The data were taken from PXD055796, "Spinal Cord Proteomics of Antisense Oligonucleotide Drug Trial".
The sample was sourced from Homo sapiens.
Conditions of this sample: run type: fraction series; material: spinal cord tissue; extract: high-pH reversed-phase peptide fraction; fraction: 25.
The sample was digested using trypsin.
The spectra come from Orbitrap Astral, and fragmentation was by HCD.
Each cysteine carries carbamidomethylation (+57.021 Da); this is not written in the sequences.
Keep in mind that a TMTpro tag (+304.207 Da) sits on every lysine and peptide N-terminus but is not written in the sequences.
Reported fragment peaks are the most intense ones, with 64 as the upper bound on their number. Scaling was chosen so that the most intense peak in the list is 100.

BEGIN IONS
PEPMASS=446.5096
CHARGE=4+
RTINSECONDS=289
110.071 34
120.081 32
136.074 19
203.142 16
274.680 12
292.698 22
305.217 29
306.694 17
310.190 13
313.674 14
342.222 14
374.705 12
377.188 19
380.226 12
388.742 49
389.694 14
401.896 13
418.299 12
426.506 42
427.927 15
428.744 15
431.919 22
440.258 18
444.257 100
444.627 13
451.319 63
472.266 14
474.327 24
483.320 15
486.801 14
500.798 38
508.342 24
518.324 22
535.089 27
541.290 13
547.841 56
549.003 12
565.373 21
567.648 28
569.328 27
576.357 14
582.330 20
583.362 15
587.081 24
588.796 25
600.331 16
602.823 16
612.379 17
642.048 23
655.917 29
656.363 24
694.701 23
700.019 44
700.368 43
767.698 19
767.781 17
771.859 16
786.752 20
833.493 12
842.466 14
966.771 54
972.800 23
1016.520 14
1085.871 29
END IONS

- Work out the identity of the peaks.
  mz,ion
451.319,y1 +K
508.342,y2 +G
418.299,b1 +I
612.379,b3 +GH
306.694,b3++
380.226,b4++ +F
444.257,b5++ +Q
500.798,b6++ +L
310.190,y3-NH3++
110.071,Imm-H
120.081,Imm-F
305.217,cleaved tag

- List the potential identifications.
    IGHFQLM(ox)QGK (0.99)

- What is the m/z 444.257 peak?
  Peak m/z 444.257 -> b5++: the first 5 residues (IGHFQ), charge 2+.

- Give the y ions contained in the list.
  y1 and y2.

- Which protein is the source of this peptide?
  Isovaleryl-CoA dehydrogenase, mitochondrial (IVD, P26440), residues 319 to 328.

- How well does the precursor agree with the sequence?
  Referenced to the computed m/z of 446.5100, the error is -0.8 ppm.